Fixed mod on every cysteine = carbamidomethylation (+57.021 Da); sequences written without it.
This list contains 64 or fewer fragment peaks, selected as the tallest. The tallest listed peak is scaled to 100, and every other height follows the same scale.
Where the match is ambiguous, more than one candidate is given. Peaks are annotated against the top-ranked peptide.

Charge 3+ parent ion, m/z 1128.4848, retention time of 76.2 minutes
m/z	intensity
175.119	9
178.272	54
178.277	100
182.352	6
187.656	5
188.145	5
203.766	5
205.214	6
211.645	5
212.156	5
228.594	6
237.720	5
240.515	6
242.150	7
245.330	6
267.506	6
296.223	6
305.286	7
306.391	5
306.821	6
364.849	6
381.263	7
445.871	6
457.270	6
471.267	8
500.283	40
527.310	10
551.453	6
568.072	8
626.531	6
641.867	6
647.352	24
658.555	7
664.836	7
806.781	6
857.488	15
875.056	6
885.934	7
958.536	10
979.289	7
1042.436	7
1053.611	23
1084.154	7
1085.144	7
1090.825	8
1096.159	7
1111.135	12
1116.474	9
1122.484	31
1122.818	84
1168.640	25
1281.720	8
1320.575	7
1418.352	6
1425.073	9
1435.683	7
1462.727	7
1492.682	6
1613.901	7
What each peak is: y1 = 175.119 | y4 = 500.283 | y5 = 647.352 | y7 = 857.488 | b2 = 242.150 | y9-H3PO4 = 1053.611 | y9-H3PO4^2 = 527.310 | y10-H3PO4 = 1168.640 | y11-H3PO4 = 1281.720 | prec-H2O^3 = 1122.484 | prec-NH3^3 = 1122.818
Ranked matches:
1) LQNSANNNSDDEDVDDEELDIT[Phospho]PLFPIDR	strong
Modifications: phosphorylation on T22
Chemical formula: C137H212N37O61P
Theoretical neutral mass: 3382.4362 Da
Precursor error: -1.1 ppm
Matched intensity: 38%
Bond coverage: 5 of 28
Protein: Cohesin subunit SCC3 (IRR1, P40541)
Protein positions: 620-648
Species: Saccharomyces cerevisiae
Observed mass: 3382.433 Da

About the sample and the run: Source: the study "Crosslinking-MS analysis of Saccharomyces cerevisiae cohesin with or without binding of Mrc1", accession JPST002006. Material from Saccharomyces cerevisiae was analysed. Crosslinking mass spectrometry of purified Saccharomyces cerevisiae cohesin mixed with the replication fork factors Tof1-Csm3 and Chl1, with or without Mrc1, was used to map direct protein contacts between replisome components and cohesin. Crosslinked peptides were enriched by size exclusion chromatography fractionation before LC-MS. Conditions of this sample: material: purified proteins (cohesin, Tof1-Csm3, Chl1); treatment: with Mrc1; extract: size exclusion chromatography crosslink enrichment; fraction: SEC fraction 7. Protein cleavage by trypsin. Data acquired on Orbitrap Fusion Lumos.